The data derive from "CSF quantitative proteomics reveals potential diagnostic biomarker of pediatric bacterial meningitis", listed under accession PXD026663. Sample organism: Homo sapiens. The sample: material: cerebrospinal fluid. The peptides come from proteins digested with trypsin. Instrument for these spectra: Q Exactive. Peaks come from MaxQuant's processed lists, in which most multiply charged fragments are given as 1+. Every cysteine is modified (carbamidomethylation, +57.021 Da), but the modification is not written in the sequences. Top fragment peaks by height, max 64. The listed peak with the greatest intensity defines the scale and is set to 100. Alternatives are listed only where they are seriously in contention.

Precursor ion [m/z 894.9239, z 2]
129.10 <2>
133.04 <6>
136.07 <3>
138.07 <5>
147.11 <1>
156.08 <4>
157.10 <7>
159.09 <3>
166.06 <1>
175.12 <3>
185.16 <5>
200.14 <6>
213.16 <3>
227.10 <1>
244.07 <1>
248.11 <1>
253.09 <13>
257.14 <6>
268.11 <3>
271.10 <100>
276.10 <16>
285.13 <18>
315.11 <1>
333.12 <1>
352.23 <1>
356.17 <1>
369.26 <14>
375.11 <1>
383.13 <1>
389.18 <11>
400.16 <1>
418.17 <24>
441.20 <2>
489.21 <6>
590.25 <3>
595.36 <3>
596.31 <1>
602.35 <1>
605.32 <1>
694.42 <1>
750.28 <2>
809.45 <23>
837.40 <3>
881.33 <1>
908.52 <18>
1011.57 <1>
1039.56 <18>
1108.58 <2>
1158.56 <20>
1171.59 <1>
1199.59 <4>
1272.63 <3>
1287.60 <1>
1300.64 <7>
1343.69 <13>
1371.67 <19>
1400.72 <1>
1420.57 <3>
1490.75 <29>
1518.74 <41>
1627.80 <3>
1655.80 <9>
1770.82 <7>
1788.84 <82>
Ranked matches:
1. LVRPEVDVMCTAFHD [confident, 99%]
PTMs: only the fixed ones
Chemical formula: C77H121N21O24S2
Calculated monoisotopic mass: 1787.8335 Da
Explained intensity: 81%
Source protein: Albumin (ALB, P02768)
Protein positions: 139-153
Protein's organism: Homo sapiens
Peak assignments: [(133.04, "C(cam) immonium"), (185.16, "a2"), (213.16, "b2"), (227.10, "internal-PE"), (253.09, "y2-H2O"), (257.14, "internal-FH-CO"), (271.10, "y2"), (285.13, "internal-FH"), (315.11, "internal-CTA-H2O"), (333.12, "internal-CTA"), (352.23, "b3-NH3"), (356.17, "internal-AFH"), (369.26, "b3"), (400.16, "y3-H2O"), (418.17, "y3"), (441.20, "internal-PEVD"), (489.21, "y4"), (590.25, "y5"), (595.36, "b5"), (694.42, "b6"), (750.28, "y6"), (809.45, "b7"), (881.33, "y7"), (908.52, "b8"), (1011.57, "a9"), (1039.56, "b9"), (1171.59, "a10"), (1199.59, "b10"), (1300.64, "b11"), (1343.69, "a12"), (1371.67, "b12"), (1420.57, "y12"), (1490.75, "a13"), (1518.74, "b13"), (1627.80, "a14"), (1655.80, "b14"), (1788.84, "p")]